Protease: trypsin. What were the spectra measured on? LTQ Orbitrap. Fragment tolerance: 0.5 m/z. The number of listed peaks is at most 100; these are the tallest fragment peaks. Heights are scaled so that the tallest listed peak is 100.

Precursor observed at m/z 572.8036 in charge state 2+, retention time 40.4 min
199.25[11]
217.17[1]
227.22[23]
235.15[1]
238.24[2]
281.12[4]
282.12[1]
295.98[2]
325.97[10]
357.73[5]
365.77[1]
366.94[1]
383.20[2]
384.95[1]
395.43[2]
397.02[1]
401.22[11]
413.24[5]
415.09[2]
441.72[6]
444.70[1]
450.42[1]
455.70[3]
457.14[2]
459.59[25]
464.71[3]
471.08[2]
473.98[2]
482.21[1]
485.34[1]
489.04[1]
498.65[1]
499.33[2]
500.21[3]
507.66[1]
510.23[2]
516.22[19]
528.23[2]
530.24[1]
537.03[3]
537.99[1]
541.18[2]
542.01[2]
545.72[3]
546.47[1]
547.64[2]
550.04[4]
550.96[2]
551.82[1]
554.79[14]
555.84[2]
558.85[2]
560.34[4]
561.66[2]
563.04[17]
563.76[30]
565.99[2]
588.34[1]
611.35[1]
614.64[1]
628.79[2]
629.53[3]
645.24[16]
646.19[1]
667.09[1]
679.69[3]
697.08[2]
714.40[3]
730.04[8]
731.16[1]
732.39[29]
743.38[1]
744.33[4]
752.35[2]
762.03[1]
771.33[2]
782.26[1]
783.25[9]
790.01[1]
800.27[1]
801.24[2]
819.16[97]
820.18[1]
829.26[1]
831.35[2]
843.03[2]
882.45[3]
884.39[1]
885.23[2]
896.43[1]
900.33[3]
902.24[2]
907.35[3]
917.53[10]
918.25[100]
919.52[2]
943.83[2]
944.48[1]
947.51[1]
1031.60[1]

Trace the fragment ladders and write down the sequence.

A precursor at m/z 572.8036 with charge 2+ means a neutral mass of 1143.593 Da.

Stepping through the y ions from the C-terminus, beginning from water plus a proton (19.018):
y? 238.24: +219.22 = unidentified residues
y? 401.22: +162.98 = Y
y? 516.22: +115.00 = D
y? 645.24: +129.02 = E
y? 732.39: +87.15 = S
y? 819.16: +86.77 = S
y? 918.25: +99.09 = V
From the final y ion to the full peptide (MH+): 226.35 = maybe E + P, or L/I + L/I; order not shown

b ions read from the N-terminal end; the starting point is a proton (1.007):
b2 227.22: +226.21 = maybe E + P, or L/I + L/I; order not shown
b3 325.97: +98.75 = V
b4 413.24: +87.27 = S
b5 500.21: +86.97 = S
b7 744.33: +244.12 = maybe D + E, or F + P, or L/I + M, or M(+15.99) + P; order not shown
b8 907.35: +163.02 = Y
Final b -> MH+ less water: 219.24 = unidentified residues

So far the sequence reads [226.21]VSSEDY[219.22], with masses in place of the unread parts.

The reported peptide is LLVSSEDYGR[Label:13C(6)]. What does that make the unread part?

- LL: calculated 226.168, observed 226.21
- GR[Label:13C(6)]: calculated 219.143, observed 219.22
Calculated mass 1143.587 Da; observed 1143.593 Da.

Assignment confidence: confident, 99%
Annotated peaks: 199.25 -> a2, 227.22 -> b2, 238.24 -> y2, 325.97 -> b3, 401.22 -> y3, 413.24 -> b4, 459.59 -> y8²⁺, 500.21 -> b5, 516.22 -> y4, 563.76 -> prec-H2O²⁺, 645.24 -> y5, 646.19 -> y5 isotope, 714.40 -> y6-H2O, 732.39 -> y6, 744.33 -> b7, 801.24 -> y7-H2O, 819.16 -> y7, 820.18 -> y7 isotope, 900.33 -> y8-H2O, 907.35 -> b8, 918.25 -> y8